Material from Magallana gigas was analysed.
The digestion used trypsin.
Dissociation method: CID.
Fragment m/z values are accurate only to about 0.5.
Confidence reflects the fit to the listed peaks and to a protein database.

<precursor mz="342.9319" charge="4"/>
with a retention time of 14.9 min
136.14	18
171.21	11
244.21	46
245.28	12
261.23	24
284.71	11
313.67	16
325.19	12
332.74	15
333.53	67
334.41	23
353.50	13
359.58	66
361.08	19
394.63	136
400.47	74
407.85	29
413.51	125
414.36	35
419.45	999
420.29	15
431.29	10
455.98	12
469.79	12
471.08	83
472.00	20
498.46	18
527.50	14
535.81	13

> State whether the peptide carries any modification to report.
No reportable modification.

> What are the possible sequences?
LGQQMKDHGIGGK, very high, 99%

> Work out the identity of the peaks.
261.23,y3
400.47,y11^3
419.45,y12^3
244.21,y3-NH3
394.63,y11-H2O^3 or y11-NH3^3

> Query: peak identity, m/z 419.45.
m/z 419.45 corresponds to y12^3, i.e. the last 12 residues (GQQMKDHGIGGK), charge 3+.

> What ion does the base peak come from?
m/z 419.45: y12^3, the last 12 residues (GQQMKDHGIGGK), charge 3+.

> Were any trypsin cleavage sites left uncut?
Yes, 1; the enzyme did not cut after K6.